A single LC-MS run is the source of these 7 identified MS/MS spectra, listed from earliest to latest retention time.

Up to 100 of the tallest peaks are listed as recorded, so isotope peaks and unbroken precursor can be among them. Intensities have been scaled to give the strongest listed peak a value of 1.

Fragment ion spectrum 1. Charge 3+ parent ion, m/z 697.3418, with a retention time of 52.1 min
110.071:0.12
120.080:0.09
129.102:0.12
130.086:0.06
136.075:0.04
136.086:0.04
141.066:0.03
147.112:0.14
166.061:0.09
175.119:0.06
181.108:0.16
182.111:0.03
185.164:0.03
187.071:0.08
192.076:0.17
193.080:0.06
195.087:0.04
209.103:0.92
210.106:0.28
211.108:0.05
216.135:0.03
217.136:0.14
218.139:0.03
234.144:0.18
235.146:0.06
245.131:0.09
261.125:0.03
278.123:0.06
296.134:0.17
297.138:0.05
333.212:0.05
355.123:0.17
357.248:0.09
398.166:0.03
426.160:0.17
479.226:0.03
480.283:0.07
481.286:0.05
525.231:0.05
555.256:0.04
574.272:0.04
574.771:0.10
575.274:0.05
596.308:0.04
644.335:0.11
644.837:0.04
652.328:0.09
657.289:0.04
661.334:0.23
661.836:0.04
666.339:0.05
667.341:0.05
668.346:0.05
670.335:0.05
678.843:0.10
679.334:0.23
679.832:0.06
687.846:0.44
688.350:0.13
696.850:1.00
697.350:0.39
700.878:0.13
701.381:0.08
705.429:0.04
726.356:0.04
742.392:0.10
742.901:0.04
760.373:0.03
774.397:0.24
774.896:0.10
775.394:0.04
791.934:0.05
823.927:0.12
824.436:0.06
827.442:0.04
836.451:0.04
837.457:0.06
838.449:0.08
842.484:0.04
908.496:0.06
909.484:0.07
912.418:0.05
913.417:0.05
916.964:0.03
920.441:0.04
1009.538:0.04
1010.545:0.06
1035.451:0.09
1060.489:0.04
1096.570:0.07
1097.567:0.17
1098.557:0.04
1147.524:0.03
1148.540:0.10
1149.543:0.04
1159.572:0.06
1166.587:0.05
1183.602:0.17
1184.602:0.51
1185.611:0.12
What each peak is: 147.112 y1+ +K | 357.248 y3+ +PL | 705.429 y6+ +GKY | 842.484 y7+ +H | 644.335 y12++ | 700.878 y13++ +L | 774.397 y14++ +M(+15.99) | 823.927 y15++ +V | 916.964 y17++ +DA | 187.071 b2+ +EG | 129.102 y1-H2O+ | 130.086 y1-NH3+ | 1183.602 y11-NH3+ | 742.392 y14-CH4SO++ | 791.934 y15-CH4SO++ | 355.123 b4-H2O+ | 426.160 b5-H2O+ | 525.231 b6-H2O+ | 110.071 imm(H) | 136.075 imm(Y) | 644.837 y12++ isotope | 701.381 y13++ isotope | 774.896 y14++ isotope | 775.394 y14++ 2nd isotope | 824.436 y15++ isotope
Assignment: EGADAVM(+15.99)LSGETAHGKYPLK
Confidence: fairly confident, 90%
Modifications: oxidation on M7
Looks chimeric with: AHSSTAGIADFVSK, charge 2, m/z 695.85; its peaks: 209.103 b2+ | 234.144 y2+ | 296.134 b3+ | 333.212 y3+ | 480.283 y4+ | 666.339 y6+ | 836.451 y8+

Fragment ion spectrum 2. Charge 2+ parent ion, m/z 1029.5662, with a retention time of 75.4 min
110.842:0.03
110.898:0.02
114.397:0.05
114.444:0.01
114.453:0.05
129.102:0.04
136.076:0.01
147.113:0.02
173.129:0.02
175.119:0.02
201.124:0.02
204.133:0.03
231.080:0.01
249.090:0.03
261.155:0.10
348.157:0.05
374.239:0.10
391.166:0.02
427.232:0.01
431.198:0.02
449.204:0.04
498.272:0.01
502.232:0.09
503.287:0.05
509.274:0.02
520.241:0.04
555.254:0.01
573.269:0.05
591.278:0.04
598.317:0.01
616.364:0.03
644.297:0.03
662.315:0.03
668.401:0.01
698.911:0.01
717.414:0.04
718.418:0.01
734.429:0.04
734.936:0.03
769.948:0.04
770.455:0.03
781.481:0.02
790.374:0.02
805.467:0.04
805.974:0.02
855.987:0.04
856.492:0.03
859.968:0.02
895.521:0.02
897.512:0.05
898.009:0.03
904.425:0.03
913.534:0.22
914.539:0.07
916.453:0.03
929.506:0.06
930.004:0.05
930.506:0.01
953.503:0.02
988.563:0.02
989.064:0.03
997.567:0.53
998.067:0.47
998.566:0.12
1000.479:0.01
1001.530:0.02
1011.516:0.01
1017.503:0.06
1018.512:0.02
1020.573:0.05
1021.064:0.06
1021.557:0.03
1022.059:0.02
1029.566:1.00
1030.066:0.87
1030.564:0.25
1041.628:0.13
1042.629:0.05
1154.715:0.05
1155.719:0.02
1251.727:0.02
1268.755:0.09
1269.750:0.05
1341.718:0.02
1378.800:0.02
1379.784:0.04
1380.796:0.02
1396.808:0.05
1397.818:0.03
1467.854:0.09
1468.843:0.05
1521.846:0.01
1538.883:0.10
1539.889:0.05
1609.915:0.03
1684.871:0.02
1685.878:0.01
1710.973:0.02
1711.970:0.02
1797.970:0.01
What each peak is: 147.113 y1+ +K | 204.133 y2+ +G | 261.155 y3+ +G | 374.239 y4+ +L | 503.287 y5+ +E | 616.364 y6+ +L | 717.414 y7+ +T | 913.534 y9+ +PV | 1041.628 y10+ +K | 1154.715 y11+ +I | 1268.755 y12+ +N | 1396.808 y13+ +Q | 698.911 y13++ | 1467.854 y14+ +A | 734.429 y14++ | 1538.883 y15+ +A | 769.948 y15++ | 1609.915 y16+ +A | 805.467 y16++ | 1710.973 y17+ +T | 855.987 y17++ | 929.506 y18++ +M(+15.99) | 201.124 b2+ +SI | 348.157 b3+ +M(+15.99) | 449.204 b4+ +T | 520.241 b5+ +A | 591.278 b6+ +A | 662.315 b7+ +A | 790.374 b8+ +Q | 904.425 b9+ +N | 1017.503 b10+ +I | 1341.718 b13+ +KPV | 1684.871 b16+ +TLE | 1797.970 b17+ +L | 129.102 y1-H2O+ | 895.521 y9-H2O+ | 1251.727 y12-NH3+ | 1378.800 y13-H2O+ | 1379.784 y13-NH3+ | 1521.846 y15-NH3+ | 897.512 y18-CH4SO++ | 431.198 b4-H2O+ | 502.232 b5-H2O+ | 573.269 b6-H2O+ | 598.317 b7-CH4SO+ | 644.297 b7-H2O+ | 953.503 b10-CH4SO+ | 1000.479 b10-NH3+ | 173.129 a2+ | 997.567 precursor-CH4SO++ | 1020.573 precursor-H2O++ | 1029.566 precursor++ | 231.080 int M(+15.99)T-H2O | 249.090 int M(+15.99)T | 391.166 int M(+15.99)TAA | 427.232 int AQNI | 718.418 y7+ isotope | 734.936 y14++ isotope | 770.455 y15++ isotope | 805.974 y16++ isotope | 856.492 y17++ isotope | 898.009 y18-CH4SO++ isotope | 914.539 y9+ isotope | 930.004 y18++ isotope | 930.506 y18++ 2nd isotope | 998.067 precursor-CH4SO++ isotope | 998.566 precursor-CH4SO++ 2nd isotope | 1018.512 b10+ isotope | 1030.066 precursor++ isotope | 1030.564 precursor++ 2nd isotope | 1042.629 y10+ isotope | 1155.719 y11+ isotope | 1269.750 y12+ isotope | 1380.796 y13-NH3+ isotope | 1397.818 y13+ isotope | 1539.889 y15+ isotope | 1685.878 b16+ isotope | 1711.970 y17+ isotope
Assignment: SIM(+15.99)TAAAQNIKPVTLELGGK
Confidence: confident, 99%
Modifications: oxidation on M3

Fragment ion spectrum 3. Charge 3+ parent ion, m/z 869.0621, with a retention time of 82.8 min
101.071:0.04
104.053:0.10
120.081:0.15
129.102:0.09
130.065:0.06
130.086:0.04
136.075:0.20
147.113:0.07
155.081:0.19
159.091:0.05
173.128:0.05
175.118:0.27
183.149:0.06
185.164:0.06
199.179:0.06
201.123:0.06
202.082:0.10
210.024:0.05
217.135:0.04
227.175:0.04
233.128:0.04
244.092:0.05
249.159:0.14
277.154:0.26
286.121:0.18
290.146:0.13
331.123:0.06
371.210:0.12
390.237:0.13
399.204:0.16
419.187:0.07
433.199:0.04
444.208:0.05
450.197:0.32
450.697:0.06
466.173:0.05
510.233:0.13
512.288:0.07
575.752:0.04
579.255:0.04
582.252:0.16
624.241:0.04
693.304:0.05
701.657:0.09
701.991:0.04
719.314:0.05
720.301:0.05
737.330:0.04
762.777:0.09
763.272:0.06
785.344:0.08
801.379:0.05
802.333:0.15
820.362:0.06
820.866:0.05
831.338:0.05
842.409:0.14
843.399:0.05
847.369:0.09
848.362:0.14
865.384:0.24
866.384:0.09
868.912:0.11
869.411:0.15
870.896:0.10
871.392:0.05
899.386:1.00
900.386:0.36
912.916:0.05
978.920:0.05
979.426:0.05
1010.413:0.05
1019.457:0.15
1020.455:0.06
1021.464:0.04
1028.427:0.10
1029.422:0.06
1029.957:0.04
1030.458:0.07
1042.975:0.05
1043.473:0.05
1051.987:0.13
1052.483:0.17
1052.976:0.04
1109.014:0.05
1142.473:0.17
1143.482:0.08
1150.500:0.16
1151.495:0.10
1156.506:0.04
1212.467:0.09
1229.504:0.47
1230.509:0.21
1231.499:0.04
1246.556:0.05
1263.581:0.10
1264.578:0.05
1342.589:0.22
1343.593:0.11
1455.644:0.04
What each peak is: 175.118 y1+ +R | 290.146 y2+ +D | 419.187 y3+ +E | 582.252 y4+ +Y | 802.333 y6+ +GY | 899.386 y7+ +P | 450.197 y7++ | 1028.427 y8+ +E | 1142.473 y9+ +N | 1229.504 y10+ +S | 1342.589 y11+ +I | 870.896 y15++ | 466.173 b4+ | 624.241 b6+ +TG | 737.330 b7+ +L | 865.384 b8+ +Q | 1019.457 b10+ +PG | 1150.500 b11+ +M | 1263.581 b12+ +I | 1010.413 y8-H2O+ | 1212.467 y10-NH3+ | 785.344 y13-NH3++ | 719.314 b7-H2O+ | 720.301 b7-NH3+ | 847.369 b8-H2O+ | 848.362 b8-NH3+ | 1246.556 b12-NH3+ | 155.081 int PG | 173.128 int IS-CO | 199.179 int II-CO | 201.123 int IS | 202.082 int SN | 227.175 int II | 244.092 int NE | 286.121 int PGM | 331.123 int SNE | 399.204 int PGMI | 444.208 int ISNE | 512.288 int PGMII | 101.071 imm(Q) | 104.053 imm(M) | 120.081 imm(F) | 136.075 imm(Y) | 450.697 y7++ isotope | 866.384 b8+ isotope | 871.392 y15++ isotope | 900.386 y7+ isotope | 1020.455 b10+ isotope | 1021.464 b10+ 2nd isotope | 1029.422 y8+ isotope | 1143.482 y9+ isotope | 1151.495 b11+ isotope | 1230.509 y10+ isotope | 1264.578 b12+ isotope | 1343.593 y11+ isotope
Assignment: FGNM(+15.99)TGLQPGMIISNEPGYYEDR
Confidence: confident, 99%
Modifications: oxidation on M4

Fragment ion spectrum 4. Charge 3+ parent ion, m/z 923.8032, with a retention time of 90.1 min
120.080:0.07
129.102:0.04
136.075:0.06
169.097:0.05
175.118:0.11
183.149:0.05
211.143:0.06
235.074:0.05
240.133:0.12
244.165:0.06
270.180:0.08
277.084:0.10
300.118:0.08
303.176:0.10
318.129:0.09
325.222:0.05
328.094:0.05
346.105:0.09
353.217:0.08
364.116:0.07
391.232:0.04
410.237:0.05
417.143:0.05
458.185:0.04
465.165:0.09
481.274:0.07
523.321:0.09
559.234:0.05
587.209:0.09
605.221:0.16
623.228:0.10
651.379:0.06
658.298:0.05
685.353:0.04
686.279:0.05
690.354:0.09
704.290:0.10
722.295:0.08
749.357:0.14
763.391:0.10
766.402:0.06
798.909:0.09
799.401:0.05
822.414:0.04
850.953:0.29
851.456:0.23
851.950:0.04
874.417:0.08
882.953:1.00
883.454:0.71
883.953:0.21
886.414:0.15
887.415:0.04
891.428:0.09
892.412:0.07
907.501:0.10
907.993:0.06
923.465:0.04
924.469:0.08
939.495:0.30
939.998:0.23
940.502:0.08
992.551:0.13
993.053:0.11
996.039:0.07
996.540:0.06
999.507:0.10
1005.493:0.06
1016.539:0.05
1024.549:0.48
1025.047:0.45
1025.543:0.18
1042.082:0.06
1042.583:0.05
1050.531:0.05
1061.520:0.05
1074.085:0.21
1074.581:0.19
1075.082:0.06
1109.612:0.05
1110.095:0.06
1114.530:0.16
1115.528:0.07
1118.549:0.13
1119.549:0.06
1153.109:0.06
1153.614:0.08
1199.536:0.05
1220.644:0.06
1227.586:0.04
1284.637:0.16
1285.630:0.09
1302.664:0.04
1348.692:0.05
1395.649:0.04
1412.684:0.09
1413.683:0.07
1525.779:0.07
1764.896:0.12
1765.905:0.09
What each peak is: 175.118 y1+ +R | 303.176 y3+ +GA | 749.357 y7+ | 886.414 y8+ +H | 999.507 y9+ +I | 1114.530 y10+ +D | 1284.637 y12+ +GI | 1412.684 y13+ +Q | 1525.779 y14+ +L | 763.391 y14++ | 798.909 y15++ +A | 1764.896 y17+ +PA | 882.953 y17++ | 939.495 y18++ +L | 996.039 y19++ +L | 1024.549 y20++ +G | 1074.085 y21++ +V | 1109.612 y22++ +A | 1153.109 y23++ +S | 318.129 b3+ +TSE | 465.165 b4+ +M(+15.99) | 623.228 b6+ +SA | 722.295 b7+ +V | 892.412 b9+ +GL | 1005.493 b10+ +L | 822.414 y8-CH4SO+ | 1050.531 y10-CH4SO+ | 1348.692 y13-CH4SO+ | 1395.649 y13-NH3+ | 850.953 y17-CH4SO++ | 907.501 y18-CH4SO++ | 992.551 y20-CH4SO++ | 1042.082 y21-CH4SO++ | 300.118 b3-H2O+ | 559.234 b6-CH4SO+ | 605.221 b6-H2O+ | 658.298 b7-CH4SO+ | 704.290 b7-H2O+ | 169.097 int PA | 183.149 int LP-CO | 211.143 int LP | 235.074 int M(+15.99)S | 240.133 int PAA | 270.180 int VGL | 277.084 int EM(+15.99) | 346.105 int SEM(+15.99)-H2O | 353.217 int LPAA | 364.116 int SEM(+15.99) | 481.274 int PAALQ | 851.456 y17-CH4SO++ isotope | 851.950 y17-CH4SO++ 2nd isotope | 883.454 y17++ isotope | 883.953 y17++ 2nd isotope | 887.415 y8+ isotope | 939.998 y18++ isotope | 940.502 y18++ 2nd isotope | 993.053 y20-CH4SO++ isotope | 996.540 y19++ isotope | 1025.047 y20++ isotope | 1025.543 y20++ 2nd isotope | 1042.583 y21-CH4SO++ isotope | 1074.581 y21++ isotope | 1075.082 y21++ 2nd isotope | 1115.528 y10+ isotope | 1153.614 y23++ isotope | 1285.630 y12+ isotope | 1413.683 y13+ isotope | 1765.905 y17+ isotope
Assignment: TSEM(+15.99)SAVGLLPAALQGIDIHGM(+15.99)LEGAR
Confidence: confident, 99%
Modifications: oxidation on M4 and oxidation on M22

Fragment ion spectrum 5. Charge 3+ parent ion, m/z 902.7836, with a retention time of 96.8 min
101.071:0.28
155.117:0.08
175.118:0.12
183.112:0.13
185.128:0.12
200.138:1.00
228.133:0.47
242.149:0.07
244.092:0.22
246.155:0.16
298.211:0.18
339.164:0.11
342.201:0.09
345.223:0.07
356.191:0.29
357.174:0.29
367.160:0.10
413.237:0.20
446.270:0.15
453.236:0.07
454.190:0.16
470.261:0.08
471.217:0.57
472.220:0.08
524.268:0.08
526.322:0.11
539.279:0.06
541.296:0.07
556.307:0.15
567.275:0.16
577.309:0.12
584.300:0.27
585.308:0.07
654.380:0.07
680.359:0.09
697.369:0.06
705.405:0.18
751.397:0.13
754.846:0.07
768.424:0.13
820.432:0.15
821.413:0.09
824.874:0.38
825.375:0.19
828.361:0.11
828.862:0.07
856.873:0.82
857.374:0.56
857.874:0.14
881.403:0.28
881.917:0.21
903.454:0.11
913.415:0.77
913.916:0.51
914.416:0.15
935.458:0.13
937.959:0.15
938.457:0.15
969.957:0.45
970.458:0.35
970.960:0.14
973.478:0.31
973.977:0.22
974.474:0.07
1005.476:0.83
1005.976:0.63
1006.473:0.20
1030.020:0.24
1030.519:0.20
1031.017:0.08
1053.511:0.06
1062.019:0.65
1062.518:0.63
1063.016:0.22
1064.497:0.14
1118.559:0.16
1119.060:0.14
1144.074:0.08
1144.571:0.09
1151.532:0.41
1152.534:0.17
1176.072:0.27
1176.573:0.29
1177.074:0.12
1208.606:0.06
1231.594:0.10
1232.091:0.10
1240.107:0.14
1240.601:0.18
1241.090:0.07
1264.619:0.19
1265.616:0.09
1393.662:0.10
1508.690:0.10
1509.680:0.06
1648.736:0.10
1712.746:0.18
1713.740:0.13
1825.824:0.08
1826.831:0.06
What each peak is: 175.118 y1+ +R | 246.155 y2+ +A | 345.223 y3+ +V | 446.270 y4+ +T | 577.309 y5+ +M | 705.405 y6+ +K | 820.432 y7+ +D | 935.458 y8+ +D | 1064.497 y9+ +E | 1151.532 y10+ +S | 1264.619 y11+ +L | 1393.662 y12+ +E | 1508.690 y13+ +D | 754.846 y13++ | 828.361 y14++ +M(+15.99) | 1712.746 y15+ +G | 856.873 y15++ | 1825.824 y16+ +L | 913.415 y16++ | 969.957 y17++ +I | 1005.476 y18++ +A | 1062.019 y19++ +I | 1118.559 y20++ +I | 1176.072 y21++ +D | 1240.107 y22++ +Q | 228.133 b2+ +NL | 356.191 b3+ +Q | 471.217 b4+ +D | 584.300 b5+ +I | 768.424 b7+ +IA | 1648.736 y15-CH4SO+ | 824.874 y15-CH4SO++ | 937.959 y17-CH4SO++ | 973.478 y18-CH4SO++ | 1030.020 y19-CH4SO++ | 1053.511 y19-NH3++ | 1144.074 y21-CH4SO++ | 1231.594 y22-NH3++ | 339.164 b3-NH3+ | 454.190 b4-NH3+ | 567.275 b5-NH3+ | 680.359 b6-NH3+ | 751.397 b7-NH3+ | 200.138 a2+ | 556.307 a5+ | 185.128 int IA | 242.149 int LQ | 244.092 int QD | 298.211 int IIA | 342.201 int DII | 357.174 int LQD | 413.237 int DIIA | 470.261 int LQDI | 101.071 imm(Q) | 472.220 b4+ isotope | 585.308 b5+ isotope | 825.375 y15-CH4SO++ isotope | 828.862 y14++ isotope | 857.374 y15++ isotope | 857.874 y15++ 2nd isotope | 913.916 y16++ isotope | 914.416 y16++ 2nd isotope | 938.457 y17-CH4SO++ isotope | 970.458 y17++ isotope | 970.960 y17++ 2nd isotope | 973.977 y18-CH4SO++ isotope | 974.474 y18-CH4SO++ 2nd isotope | 1005.976 y18++ isotope | 1006.473 y18++ 2nd isotope | 1030.519 y19-CH4SO++ isotope | 1031.017 y19-CH4SO++ 2nd isotope | 1062.518 y19++ isotope | 1063.016 y19++ 2nd isotope | 1119.060 y20++ isotope | 1144.571 y21-CH4SO++ isotope | 1152.534 y10+ isotope | 1176.573 y21++ isotope | 1177.074 y21++ 2nd isotope | 1232.091 y22-NH3++ isotope | 1240.601 y22++ isotope | 1265.616 y11+ isotope | 1713.740 y15+ isotope | 1826.831 y16+ isotope
Assignment: NLQDIIAILGM(+15.99)DELSEDDKMTVAR
Confidence: confident, 99%
Modifications: oxidation on M11

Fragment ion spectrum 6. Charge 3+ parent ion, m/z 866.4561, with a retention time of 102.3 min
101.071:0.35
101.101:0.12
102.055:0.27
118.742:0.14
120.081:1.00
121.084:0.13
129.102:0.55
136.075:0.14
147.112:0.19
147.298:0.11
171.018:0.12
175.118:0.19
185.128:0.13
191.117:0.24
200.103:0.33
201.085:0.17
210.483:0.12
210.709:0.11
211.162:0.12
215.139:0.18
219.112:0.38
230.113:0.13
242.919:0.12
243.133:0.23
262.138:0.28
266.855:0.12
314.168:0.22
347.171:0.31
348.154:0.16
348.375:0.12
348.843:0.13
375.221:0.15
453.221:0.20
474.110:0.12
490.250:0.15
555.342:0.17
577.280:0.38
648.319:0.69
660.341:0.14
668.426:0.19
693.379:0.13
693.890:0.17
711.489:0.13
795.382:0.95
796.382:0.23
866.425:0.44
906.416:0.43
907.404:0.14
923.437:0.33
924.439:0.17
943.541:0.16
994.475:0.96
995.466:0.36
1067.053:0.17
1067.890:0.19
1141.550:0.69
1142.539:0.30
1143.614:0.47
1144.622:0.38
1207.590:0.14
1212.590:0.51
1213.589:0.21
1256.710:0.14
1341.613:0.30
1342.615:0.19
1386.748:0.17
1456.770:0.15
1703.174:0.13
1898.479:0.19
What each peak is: 147.112 y1+ +K | 262.138 y2+ +D | 375.221 y3+ +L | 490.250 y4+ +D | 577.280 y5+ +S | 648.319 y6+ +A | 795.382 y7+ +F | 923.437 y8+ +Q | 994.475 y9+ +A | 1141.550 y10+ +F | 1212.590 y11+ +A | 1341.613 y12+ +E | 668.426 b6+ | 943.541 b8+ +QF | 1143.614 b10+ +AE | 1256.710 b11+ +L | 693.379 b12++ +E | 1456.770 b13+ +A | 129.102 y1-H2O+ | 906.416 y8-NH3+ | 453.221 y8-H2O++ | 185.128 int LA | 191.117 int FA-CO | 200.103 int AQ | 201.085 int AE | 215.139 int LE-CO | 219.112 int FA | 243.133 int LE | 314.168 int ELA | 347.171 int AQF | 348.154 int FAE | 101.071 imm(Q) | 102.055 imm(E) | 120.081 imm(F) | 121.084 imm(F) isotope | 796.382 y7+ isotope | 924.439 y8+ isotope | 1144.622 b10+ isotope | 1213.589 y11+ isotope | 1342.615 y12+ isotope
Assignment: LKLELAQFAELEAFAQFASDLDK
Confidence: confident, 98%
Modifications: none

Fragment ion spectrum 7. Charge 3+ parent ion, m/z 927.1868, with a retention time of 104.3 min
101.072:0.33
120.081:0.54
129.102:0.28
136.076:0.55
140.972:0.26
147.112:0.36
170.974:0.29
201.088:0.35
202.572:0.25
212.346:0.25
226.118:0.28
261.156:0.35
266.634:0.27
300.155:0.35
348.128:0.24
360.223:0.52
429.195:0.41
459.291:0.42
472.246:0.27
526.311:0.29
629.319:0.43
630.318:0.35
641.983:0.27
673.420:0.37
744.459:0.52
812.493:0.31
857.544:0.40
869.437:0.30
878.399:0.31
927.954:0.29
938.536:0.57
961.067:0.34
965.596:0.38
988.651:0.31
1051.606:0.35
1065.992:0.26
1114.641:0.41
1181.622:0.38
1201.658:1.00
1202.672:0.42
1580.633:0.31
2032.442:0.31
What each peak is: 147.112 y1+ +K | 261.156 y2+ +N | 360.223 y3+ +V | 459.291 y4+ +V | 673.420 y6+ +TL | 744.459 y7+ +A | 857.544 y8+ +L | 1114.641 y11+ +GEA | 1201.658 y12+ +S | 629.319 b6+ | 938.536 b9+ +PLV | 1051.606 b10+ +I | 129.102 y1-H2O+ | 429.195 int IAED | 101.072 imm(Q) | 630.318 b6+ isotope
Assignment: TTQLNAPLVIIAEDVSGEALATLVVNK
Confidence: fairly confident, 90%
Modifications: none

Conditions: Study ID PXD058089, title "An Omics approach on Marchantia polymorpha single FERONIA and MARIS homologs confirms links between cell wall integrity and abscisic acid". Species of origin: Marchantia polymorpha. Thalli with rhizoids ground, urea/DTT extraction, chloroform-methanol precipitation, trypsin digest; pooled library SCX StageTip fractionation; EASY-nLC 1200 C18 nanoLC, Q Exactive Plus, data-dependent Top15 HCD. The sample: run type: fraction series; material: thallus with rhizoids; pooled conditions: Tak-1, Tak-2, Mpfer-1, Mpmri-1; extract: strong cation exchange fractionation; fraction: SCX fraction 8. Cleavage enzyme: trypsin. The peptide ions were fragmented by HCD; the mass spectrometer was Q Exactive Plus.